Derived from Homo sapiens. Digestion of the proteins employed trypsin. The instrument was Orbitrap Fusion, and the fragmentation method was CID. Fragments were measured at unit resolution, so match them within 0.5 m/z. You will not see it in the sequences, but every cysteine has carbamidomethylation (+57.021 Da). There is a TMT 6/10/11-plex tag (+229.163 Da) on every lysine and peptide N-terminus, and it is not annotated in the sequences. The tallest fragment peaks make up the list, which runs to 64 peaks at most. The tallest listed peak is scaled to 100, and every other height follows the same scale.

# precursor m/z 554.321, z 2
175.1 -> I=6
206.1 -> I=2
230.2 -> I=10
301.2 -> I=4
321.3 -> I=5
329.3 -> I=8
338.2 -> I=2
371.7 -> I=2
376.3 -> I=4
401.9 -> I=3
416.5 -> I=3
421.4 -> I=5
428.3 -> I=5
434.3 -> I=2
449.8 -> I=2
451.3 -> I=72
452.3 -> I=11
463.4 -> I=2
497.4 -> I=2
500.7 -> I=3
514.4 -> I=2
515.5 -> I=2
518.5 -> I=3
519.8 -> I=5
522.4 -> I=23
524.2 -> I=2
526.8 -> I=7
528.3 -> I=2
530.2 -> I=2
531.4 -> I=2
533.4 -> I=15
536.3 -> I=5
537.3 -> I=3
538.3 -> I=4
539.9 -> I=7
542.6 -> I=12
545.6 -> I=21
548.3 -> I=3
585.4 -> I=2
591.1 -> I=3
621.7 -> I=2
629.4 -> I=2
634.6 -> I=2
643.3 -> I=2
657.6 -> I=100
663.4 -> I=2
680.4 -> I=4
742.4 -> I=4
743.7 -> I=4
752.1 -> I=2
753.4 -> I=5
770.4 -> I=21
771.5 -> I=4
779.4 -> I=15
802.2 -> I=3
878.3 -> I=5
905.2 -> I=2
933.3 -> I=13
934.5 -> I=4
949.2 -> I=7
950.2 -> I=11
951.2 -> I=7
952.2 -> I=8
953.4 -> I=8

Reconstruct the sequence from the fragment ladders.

Precursor: m/z 554.321; charge: 2+; neutral mass: 1106.627 Da.

y fragments, read from the C-terminus, starting with one water and one proton (19.018):
y1 175.1: +156.1 = R
y2 338.2: +163.1 = Y
y3 451.3: +113.1 = L/I
y5 680.4: +229.1 = tentatively D + N, or Q + T, order unknown
y6 779.4: +99.0 = V
Intact peptide (MH+) less the final y ion: 328.2 = V with the terminal +229.16

b series, read from the N-terminus, beginning at a proton (1.007):
b1 329.3: +328.3 = V with the terminal +229.16
b2 428.3: +99.0 = V
b4 657.6: +229.3 = tentatively D + N, or Q + T, order unknown
b5 770.4: +112.8 = L/I
Between the last b ion and the whole peptide (MH+ - H2O): 319.2 = tentatively R + Y, order unknown

These steps get as far as VV<229.3>LYR, leaving the gaps open. Mass does not tell L from I, so L stands for either.

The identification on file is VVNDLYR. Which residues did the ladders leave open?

ND weighs 229.070, for the gap of 229.3.
Calculated mass 1106.629 Da; observed 1106.627 Da.

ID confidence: 99%
Assignments: 175.1 = y1, 301.2 = a1, 321.3 = y2-NH3, 329.3 = b1, 338.2 = y2, 428.3 = b2, 434.3 = y3-NH3, 451.3 = y3, 452.3 = y3 isotope, 514.4 = a3, 545.6 = parent-H2O(2+), 548.3 = y4-H2O, 657.6 = b4, 680.4 = y5, 753.4 = b5-NH3, 770.4 = b5, 771.5 = b5 isotope, 779.4 = y6